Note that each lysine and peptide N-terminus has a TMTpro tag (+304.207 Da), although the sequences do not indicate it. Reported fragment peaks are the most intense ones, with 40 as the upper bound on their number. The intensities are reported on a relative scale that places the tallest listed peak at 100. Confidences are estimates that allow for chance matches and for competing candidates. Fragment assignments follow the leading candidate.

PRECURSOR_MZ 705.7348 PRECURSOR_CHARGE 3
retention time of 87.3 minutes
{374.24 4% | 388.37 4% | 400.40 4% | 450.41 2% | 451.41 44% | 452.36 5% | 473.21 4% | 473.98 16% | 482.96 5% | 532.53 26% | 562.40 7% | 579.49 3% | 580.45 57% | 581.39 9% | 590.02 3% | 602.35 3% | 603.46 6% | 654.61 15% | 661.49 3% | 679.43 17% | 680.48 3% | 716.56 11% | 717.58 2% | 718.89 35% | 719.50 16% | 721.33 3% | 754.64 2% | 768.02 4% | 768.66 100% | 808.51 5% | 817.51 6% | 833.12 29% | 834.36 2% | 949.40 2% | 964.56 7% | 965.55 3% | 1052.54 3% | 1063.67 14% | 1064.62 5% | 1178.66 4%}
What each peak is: 451.41 y1, 452.36 y1 iso1, 473.98 b7-H2O++, 482.96 b7++, 532.53 b8++, 562.40 y2-H2O, 580.45 y2, 581.39 y2 iso1, 590.02 b9++, 603.46 b4, 654.61 b10++, 661.49 y3-H2O, 679.43 y3, 680.48 y3 iso1, 716.56 b5, 717.58 b5 iso1, 718.89 b11++, 768.66 b12++, 808.51 y4, 817.51 b6, 833.12 b13++ or y12-H2O++, 964.56 b7, 965.55 b7 iso1, 1052.54 y6, 1063.67 b8, 1064.62 b8 iso1, 1178.66 b9
Candidates:
* GAAVITFVDEEVEK (confidence 0.99)
Mods: only the fixed ones
Elemental formula: C83[13C]14H157N17[15N]4O30
Mass error: +3.3 ppm
Share of listed intensity explained: 89%
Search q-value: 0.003
Source protein: GM14617p (Mccc1, Q9V9T5)
Location: 685-698
Order not shown by the fragments: G1-V4

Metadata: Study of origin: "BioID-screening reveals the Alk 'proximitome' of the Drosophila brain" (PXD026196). The sample was obtained from Drosophila melanogaster. Streptavidin pull-down of biotinylated proteins from larval brains, on-bead LysC/trypsin digestion, TMTpro labelling, high-pH reversed-phase fractionation; nanoLC C18 on Orbitrap Fusion Lumos, data-dependent SPS-MS3 reporter quantitation. Sample details: material: larval brain; extract: streptavidin pull-down of biotinylated proteins. Protease used: trypsin. MS2 spectra: CID, acquired on Orbitrap Fusion Lumos. MS2 resolution: low (0.5 m/z tolerance).